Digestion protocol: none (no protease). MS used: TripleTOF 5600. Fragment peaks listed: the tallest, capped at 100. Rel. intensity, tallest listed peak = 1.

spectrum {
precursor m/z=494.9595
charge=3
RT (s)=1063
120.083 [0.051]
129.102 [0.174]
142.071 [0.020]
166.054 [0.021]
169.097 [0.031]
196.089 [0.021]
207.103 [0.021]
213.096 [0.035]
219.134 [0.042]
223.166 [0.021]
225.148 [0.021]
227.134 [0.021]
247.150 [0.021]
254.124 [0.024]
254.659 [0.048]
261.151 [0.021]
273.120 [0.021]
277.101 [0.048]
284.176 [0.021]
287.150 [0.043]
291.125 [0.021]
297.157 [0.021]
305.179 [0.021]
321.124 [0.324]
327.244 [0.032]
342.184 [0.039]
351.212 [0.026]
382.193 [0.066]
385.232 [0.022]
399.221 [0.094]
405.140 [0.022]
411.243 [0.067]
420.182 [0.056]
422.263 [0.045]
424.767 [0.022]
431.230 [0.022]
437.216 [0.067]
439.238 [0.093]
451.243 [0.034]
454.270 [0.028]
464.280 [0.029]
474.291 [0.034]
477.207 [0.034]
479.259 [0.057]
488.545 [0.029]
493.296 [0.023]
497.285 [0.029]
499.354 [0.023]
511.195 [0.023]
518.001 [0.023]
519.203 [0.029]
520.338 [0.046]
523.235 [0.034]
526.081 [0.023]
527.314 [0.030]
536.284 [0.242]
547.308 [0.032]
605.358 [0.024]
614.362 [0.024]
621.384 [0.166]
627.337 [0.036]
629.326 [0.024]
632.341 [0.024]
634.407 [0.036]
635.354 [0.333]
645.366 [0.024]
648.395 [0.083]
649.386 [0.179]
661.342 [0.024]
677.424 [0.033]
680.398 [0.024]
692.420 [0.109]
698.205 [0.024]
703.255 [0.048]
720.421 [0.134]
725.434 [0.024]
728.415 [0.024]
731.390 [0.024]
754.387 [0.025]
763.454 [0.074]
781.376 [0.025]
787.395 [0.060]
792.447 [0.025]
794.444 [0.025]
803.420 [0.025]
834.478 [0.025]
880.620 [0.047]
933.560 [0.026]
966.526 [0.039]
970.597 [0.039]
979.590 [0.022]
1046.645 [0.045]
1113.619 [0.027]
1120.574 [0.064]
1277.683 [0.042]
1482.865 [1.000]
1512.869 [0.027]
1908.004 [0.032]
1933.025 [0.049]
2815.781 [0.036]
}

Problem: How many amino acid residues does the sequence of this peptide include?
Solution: Length: 14 residues.

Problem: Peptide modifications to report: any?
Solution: No, none to report.

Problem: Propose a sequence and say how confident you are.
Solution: PGRGAPLAKVVFRD (secure)

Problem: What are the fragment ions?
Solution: 120.083: Imm-F, 273.120: y2-NH3, 327.244: internal KVV, 342.184: internal GRGA, 411.243: a5, 420.182: y3-NH3, 424.767: b9 2+, 437.216: y3, 439.238: b5, 474.291: b10 2+, 536.284: b6, 621.384: a7, 632.341: b7-NH3, 635.354: y5, 649.386: b7, 692.420: a8, 720.421: b8, 763.454: y6, 834.478: y7, 1046.645: b11, 1482.865: p

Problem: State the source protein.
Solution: Large ribosomal subunit protein uL2 (RPL8, P62917), residues 52 to 65.

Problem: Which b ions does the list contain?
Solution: b5, b6, b7, b8, b9, b10 and b11.